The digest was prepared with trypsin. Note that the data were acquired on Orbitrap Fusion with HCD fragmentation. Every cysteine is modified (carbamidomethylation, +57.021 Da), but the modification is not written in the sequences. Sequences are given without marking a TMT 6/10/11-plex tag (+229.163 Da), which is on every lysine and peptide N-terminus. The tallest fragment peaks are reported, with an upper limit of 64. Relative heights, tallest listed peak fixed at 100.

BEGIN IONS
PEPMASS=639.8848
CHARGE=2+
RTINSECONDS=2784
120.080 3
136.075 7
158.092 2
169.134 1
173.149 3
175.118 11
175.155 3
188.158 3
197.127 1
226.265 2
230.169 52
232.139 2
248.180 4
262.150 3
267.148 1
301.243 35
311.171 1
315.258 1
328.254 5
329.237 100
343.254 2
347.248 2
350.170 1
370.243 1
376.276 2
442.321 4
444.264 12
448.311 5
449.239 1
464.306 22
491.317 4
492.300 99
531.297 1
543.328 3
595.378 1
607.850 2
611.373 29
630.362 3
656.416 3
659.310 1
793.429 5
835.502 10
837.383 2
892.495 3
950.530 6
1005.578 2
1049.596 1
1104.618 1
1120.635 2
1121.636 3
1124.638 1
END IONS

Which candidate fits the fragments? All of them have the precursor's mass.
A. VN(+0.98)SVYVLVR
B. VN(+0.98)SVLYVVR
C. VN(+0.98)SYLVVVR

Best fit: A

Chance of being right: 0.99
Peak labels: b1 (329.237); cleaved tag (230.169); a1 (301.243); b2 (444.264); y1 (175.118); y7 (835.502); immonium Y (136.075); y8 (950.530); b5 (793.429); b6 (892.495); b4 (630.362); y1-17 (158.092); b7 (1005.578); internal-SVY (350.170); b3 (531.297); y3-17 (370.243); internal-SVYV (449.239)